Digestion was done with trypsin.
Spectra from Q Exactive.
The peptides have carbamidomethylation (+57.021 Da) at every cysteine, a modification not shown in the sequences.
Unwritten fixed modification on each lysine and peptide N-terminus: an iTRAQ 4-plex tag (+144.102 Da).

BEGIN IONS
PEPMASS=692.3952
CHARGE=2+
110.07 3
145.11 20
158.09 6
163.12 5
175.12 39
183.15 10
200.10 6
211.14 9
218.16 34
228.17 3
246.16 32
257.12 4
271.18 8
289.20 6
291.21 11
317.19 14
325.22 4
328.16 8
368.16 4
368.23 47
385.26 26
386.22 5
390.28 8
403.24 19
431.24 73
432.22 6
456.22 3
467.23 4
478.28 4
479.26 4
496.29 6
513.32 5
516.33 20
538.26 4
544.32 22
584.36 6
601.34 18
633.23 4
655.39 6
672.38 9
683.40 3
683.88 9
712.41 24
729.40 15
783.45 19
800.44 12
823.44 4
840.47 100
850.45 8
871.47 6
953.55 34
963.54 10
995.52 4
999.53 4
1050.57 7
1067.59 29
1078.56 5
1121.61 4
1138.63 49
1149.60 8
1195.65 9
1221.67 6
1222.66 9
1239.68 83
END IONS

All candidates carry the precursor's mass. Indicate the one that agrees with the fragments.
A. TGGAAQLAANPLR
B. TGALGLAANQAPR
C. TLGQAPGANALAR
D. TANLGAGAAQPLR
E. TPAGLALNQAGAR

D = TANLGAGAAQPLR.

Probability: 99%
Fragment assignments: y9 at 840.47; b3 at 431.24; y12 at 1138.63; y3-NH3 at 368.23; y1 at 175.12; a1 at 218.16; y10 at 953.55; b1 at 246.16; y11 at 1067.59; y3 at 385.26; y7 at 712.41; b4 at 544.32; a4 at 516.33; intact tag at 145.11; a3 at 403.24; y8 at 783.45; b5 at 601.34; b7 at 729.40; b2 at 317.19; b8 at 800.44; internal PL-CO at 183.15; internal PL at 211.14; b6 at 672.38; precursor-NH3^2 at 683.88; y2-NH3 at 271.18; internal GAAQ at 328.16; y11-NH3 at 1050.57; b9 at 871.47; internal AQ at 200.10; y1-NH3 at 158.09; a2 at 289.20; y6 at 655.39; y4-NH3 at 496.29; y4 at 513.32; y12-NH3 at 1121.61; b10 at 999.53; y9-NH3 at 823.44; internal GAGA at 257.12; precursor-H2O^2 at 683.40